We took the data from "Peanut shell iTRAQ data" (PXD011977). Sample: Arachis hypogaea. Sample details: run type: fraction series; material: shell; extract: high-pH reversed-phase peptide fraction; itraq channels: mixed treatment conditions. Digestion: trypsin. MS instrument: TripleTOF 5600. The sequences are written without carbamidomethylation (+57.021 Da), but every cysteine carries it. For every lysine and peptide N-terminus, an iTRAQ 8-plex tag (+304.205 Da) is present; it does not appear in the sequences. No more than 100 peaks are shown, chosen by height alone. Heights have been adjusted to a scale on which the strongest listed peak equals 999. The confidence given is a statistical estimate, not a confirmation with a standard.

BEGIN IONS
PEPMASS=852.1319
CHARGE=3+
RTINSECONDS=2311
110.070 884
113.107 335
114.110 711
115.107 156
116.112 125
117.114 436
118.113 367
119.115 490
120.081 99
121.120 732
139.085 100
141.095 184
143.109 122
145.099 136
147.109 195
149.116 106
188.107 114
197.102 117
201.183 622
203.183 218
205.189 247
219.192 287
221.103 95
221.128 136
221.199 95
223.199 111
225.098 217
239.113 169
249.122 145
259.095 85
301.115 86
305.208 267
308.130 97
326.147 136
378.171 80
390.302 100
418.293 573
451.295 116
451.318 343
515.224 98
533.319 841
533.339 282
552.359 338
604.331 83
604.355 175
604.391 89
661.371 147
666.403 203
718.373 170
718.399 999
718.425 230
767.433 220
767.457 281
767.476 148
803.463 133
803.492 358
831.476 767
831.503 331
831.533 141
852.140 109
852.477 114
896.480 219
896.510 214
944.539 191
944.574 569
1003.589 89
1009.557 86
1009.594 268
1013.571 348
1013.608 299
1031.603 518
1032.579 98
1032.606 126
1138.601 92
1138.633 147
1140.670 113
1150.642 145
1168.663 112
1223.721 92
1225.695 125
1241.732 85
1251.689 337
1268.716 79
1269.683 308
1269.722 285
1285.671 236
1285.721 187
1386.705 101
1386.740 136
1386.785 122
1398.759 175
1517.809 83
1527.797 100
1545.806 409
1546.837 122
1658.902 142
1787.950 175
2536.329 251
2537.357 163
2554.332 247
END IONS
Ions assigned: y1 (451.318), y2 (552.359), y3 (666.403), y4 (767.457), y5 (896.510), y6 (1009.594), y7 (1138.633), y8 (1285.671), y9 (1386.740), b1 (418.293), b2 (533.319), b3 (604.355), b4 (661.371), b5 (718.399), b6 (831.476), b7 (944.574), b8 (1031.603), b9 (1168.663), b10 (1269.722), b12 (1545.806), b13 (1658.902), b14 (1787.950), b8-H2O (1013.608), b9-H2O (1150.642), b10-H2O (1251.689), b11-H2O (1398.759), b12-H2O (1527.797), a1 (390.302), a6 (803.492), a9 (1140.670), precursor(3+) (852.140), internal SH-CO (197.102), internal HT-H2O (221.103), internal TF-CO (221.128), internal SH (225.098), internal HT (239.113), internal TF (249.122), internal DAGG (301.115), internal SHT (326.147), internal HTFE (515.224), imm H (110.070), tag reporter (113.107), tag reporter (114.110), tag reporter (115.107), tag reporter (116.112), tag reporter (117.114), tag reporter (118.113), tag reporter (119.115), tag reporter (121.120), precursor(3+) iso1 (852.477), b8 iso1 (1032.606)
Putative peptide: LDAGGILSHTFELETNTK (almost certain, 99%)
Modifications: only the fixed ones | Error: -6.3 ppm | Bond coverage: 17 of 17 | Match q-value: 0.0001 | Observed mass: 2553.374 Da | Residues the ladder does not order: none